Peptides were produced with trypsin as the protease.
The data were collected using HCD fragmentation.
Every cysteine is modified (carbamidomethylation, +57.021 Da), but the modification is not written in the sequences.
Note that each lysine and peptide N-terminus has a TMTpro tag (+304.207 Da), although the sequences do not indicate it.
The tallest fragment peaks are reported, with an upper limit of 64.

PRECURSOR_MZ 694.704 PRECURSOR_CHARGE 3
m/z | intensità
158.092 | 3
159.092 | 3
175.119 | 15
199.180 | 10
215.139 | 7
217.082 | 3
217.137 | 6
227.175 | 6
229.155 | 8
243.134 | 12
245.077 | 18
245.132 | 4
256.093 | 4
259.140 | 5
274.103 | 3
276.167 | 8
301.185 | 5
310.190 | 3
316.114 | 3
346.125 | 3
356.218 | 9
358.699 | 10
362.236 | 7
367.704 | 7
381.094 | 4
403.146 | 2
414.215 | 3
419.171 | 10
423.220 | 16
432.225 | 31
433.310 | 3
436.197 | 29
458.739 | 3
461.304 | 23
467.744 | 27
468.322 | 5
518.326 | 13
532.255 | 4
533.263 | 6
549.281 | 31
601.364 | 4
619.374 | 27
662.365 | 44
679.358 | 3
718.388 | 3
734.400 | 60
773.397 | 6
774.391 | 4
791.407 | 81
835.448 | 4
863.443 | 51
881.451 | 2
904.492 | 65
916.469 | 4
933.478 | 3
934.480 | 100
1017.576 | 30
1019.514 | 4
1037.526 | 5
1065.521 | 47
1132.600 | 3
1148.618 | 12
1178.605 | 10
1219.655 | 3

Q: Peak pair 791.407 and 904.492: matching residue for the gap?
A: That is a gap of 113.085, so it matches leucine or isoleucine (L/I) (residue mass 113.084).

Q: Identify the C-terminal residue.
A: Arginine, i.e. R.

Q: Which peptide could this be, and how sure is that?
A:
1) GVGTDEAMLIEILCTR 99%

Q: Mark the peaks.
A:
y1-NH3 158.092
y1 175.119
int. LI-CO 199.180
int. IE-CO 215.139
int. TD 217.082
int. ML-CO 217.137
int. LI 227.175
int. IE 243.134
int. DE 245.077
int. ML 245.132
int. GTD-H2O 256.093
y2-NH3 259.140
int. GTD 274.103
y2 276.167
int. DEA 316.114
int. TDE 346.125
int. LIE 356.218
b1 362.236
int. GTDE 403.146
y3-NH3 419.171
a2 433.310
y3 436.197
b2 461.304
b3 518.326
y4-NH3 532.255
y4 549.281
b4-H2O 601.364
b4 619.374
y5 662.365
b5 734.400
y6-H2O 773.397
y6 791.407
a6 835.448
b6 863.443
y7 904.492
b7-H2O 916.469
b7 934.480
y8 1017.576
a8 1037.526
b8 1065.521
y9 1148.618
b9 1178.605
y10 1219.655

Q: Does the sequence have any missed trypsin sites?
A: It has none.

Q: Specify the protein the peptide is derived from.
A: Annexin A13 (Anxa13, Q99JG3, Mus musculus), residues 102 to 117.

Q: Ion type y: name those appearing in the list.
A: y1, y2, y3, y4, y5, y6, y7, y8, y9 and y10.

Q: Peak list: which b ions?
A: b1, b2, b3, b4, b5, b6, b7, b8 and b9.